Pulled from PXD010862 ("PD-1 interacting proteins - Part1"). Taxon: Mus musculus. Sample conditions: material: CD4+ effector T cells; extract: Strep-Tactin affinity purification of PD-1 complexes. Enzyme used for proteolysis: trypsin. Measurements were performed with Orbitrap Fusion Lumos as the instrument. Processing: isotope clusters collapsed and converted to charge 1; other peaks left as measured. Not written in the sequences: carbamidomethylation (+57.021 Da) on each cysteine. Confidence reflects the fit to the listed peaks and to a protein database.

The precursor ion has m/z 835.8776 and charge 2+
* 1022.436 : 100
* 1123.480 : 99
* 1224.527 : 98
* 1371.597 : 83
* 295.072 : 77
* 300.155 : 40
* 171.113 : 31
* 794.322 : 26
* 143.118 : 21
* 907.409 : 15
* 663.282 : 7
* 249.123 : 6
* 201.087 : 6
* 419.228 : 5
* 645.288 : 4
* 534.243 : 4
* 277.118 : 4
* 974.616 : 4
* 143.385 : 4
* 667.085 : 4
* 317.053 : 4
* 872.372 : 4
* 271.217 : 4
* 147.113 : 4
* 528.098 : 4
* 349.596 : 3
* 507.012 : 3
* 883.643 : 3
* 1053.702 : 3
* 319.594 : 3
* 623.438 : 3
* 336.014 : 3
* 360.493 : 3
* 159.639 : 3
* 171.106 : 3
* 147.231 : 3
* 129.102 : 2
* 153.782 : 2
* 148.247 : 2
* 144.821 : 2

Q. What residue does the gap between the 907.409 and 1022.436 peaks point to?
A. Between the peaks lies a gap of 115.027, matching asparagine (N) with deamidation, for which the residue mass is 115.027.

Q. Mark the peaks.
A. y8 1022.436 | y9 1123.480 | y10 1224.527 | y11 1371.597 | b3 300.155 | b2 171.113 | y6 794.322 | a2 143.118 | y7 907.409 | y5 663.282 | internal FT 249.123 | internal AE 201.087 | y4 534.243 | internal EF 277.118 | y1 147.113 | y1-H2O 129.102

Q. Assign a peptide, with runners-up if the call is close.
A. VAEFTTN[+0.9840]LMEEEEK (99%)

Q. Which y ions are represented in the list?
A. y1, y4, y5, y6, y7, y8, y9, y10 and y11.

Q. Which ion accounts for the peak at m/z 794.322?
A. The m/z 794.322 peak is y6, meaning the last 6 residues (MEEEEK), charge 1+.